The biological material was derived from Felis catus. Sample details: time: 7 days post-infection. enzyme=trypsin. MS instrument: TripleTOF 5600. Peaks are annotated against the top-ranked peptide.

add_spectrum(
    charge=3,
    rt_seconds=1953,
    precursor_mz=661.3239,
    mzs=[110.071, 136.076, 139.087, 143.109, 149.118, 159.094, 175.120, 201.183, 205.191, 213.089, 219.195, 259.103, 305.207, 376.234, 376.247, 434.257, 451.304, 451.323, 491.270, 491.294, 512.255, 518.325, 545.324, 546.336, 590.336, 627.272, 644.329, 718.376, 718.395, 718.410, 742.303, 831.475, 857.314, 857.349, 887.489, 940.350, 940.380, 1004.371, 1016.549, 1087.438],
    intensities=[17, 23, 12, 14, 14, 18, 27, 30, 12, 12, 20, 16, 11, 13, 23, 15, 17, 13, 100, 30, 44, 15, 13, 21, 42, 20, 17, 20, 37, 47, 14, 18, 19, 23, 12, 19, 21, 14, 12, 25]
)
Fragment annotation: 491.270: b2, 718.410: b4, 512.255: y4, 590.336: b3, 175.120: y1, 1087.438: y9-CH4SO, 376.247: b1, 136.076: imm. Y, 627.272: y5, 857.314: y7, 831.475: b5, 1004.371: y8, 742.303: y6
Proposed peptides: {"[+304.2054]-ADVQLFM[+15.9949]DDDSYSR": "90%"}
Modified residues: an iTRAQ 8-plex tag on the N-terminus and oxidation on M7
Formula: C77[13C]7H128N21[15N]O31S
Share of listed intensity explained: 47%
From protein: Caveolin-2 (CAV2, A0M8S6)
Residues: 8-21
Organism: Felis catus